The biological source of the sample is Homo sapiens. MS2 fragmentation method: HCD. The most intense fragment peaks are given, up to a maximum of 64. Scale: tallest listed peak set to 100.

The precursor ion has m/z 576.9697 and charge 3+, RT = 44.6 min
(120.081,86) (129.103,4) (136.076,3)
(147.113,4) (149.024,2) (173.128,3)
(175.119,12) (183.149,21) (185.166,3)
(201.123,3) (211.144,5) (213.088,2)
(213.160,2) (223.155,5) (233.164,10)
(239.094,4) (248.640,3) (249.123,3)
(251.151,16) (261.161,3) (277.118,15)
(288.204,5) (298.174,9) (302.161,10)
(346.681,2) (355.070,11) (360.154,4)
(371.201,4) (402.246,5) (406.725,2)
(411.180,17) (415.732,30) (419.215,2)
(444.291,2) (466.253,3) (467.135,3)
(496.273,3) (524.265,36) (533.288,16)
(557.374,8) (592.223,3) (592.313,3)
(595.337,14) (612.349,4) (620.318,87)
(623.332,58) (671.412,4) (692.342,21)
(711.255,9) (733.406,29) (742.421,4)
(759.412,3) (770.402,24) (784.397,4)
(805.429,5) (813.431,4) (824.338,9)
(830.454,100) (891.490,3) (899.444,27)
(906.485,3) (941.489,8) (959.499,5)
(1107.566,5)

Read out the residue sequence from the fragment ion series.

At charge 3+, a precursor m/z of 576.9697 gives a neutral mass of 1727.887 Da.

The y series is read from the C-terminus and starts from water plus a proton (19.018):
y1 175.119: +156.101 = R
y2 288.204: +113.085 = L/I
y3 402.246: +114.042 = N
y4 533.288: +131.042 = M
y5 620.318: +87.030 = S
y6 733.406: +113.088 = L/I
y7 830.454: +97.048 = P
y8 959.499: +129.045 = E
MH+ exceeds the last y ion by 769.40, corresponding to unidentified residues

From the N-terminus, the b series, with one proton (1.007) as its origin:
b2 251.151: +250.144 = a mass that would fit H + L/I
b3 411.180: +160.029 = C(+57.02)
b4 524.265: +113.085 = L/I
b5 623.332: +99.067 = V
b6 770.402: +147.070 = F
b7 899.444: +129.042 = E

Partial sequence: [gap 250.144]C[+57.0215]LVFEPLSMNLR. I and L are not distinguished.

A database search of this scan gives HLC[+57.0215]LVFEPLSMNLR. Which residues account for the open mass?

250.144: HL, 250.143 by calculation
Calculated mass 1727.885 Da; observed 1727.887 Da.

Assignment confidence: 0.99
Fragment annotation: 120.081: imm(F) | 173.128: int LS-CO | 175.119: y1 | 183.149: int PL-CO | 185.166: int LV-CO | 201.123: int LS | 211.144: int PL | 213.160: int LV | 223.155: a2 | 249.123: int FE-CO | 251.151: b2 | 277.118: int FE | 288.204: y2 | 298.174: int PLS | 402.246: y3 | 406.725: y7-H2O 2+ | 411.180: b3 | 415.732: y7 2+ | 496.273: a4 | 524.265: b4 | 533.288: y4 | 595.337: a5 | 620.318: y5 | 623.332: b5 | 733.406: y6 | 770.402: b6 | 813.431: y7-NH3 | 830.454: y7 | 899.444: b7 | 941.489: y8-H2O | 959.499: y8